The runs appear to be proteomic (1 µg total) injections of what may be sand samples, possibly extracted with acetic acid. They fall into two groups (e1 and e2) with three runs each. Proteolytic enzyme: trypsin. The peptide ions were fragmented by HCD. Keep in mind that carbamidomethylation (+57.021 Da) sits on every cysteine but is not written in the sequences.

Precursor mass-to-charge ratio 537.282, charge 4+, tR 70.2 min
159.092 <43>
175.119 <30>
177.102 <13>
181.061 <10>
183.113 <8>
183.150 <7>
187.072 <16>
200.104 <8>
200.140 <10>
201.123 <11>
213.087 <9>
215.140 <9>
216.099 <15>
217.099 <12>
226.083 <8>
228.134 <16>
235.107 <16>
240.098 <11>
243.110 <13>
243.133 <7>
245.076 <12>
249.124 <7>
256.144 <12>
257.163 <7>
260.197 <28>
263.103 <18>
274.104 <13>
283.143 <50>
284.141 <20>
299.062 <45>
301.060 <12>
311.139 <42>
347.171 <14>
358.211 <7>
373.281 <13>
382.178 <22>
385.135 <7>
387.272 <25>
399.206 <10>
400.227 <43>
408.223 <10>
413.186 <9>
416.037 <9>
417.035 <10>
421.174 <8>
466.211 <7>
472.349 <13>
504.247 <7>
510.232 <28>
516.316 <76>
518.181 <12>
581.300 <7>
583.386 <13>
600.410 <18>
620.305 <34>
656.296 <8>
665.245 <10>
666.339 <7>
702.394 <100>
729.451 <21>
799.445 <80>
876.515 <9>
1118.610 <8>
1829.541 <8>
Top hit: YFAQVGFSQQNFEQVILK, 99%
Modified residues: none
Chemical formula: C101H148N24O28
Calculated monoisotopic mass: 2145.0895 Da
Bond coverage: 10 of 17
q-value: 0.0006
Order not shown by the fragments: Y1-F2, V5-Q9, Q10-N11, L17-K18
Annotation: 260.197 y2; 373.281 y3; 472.349 y4; 600.410 y5; 729.451 y6; 876.515 y7; 1118.610 y9; 311.139 b2; 382.178 b3; 510.232 b4; 583.386 y5-NH3; 283.143 a2; 347.171 FAQ internal; 504.247 FEQV internal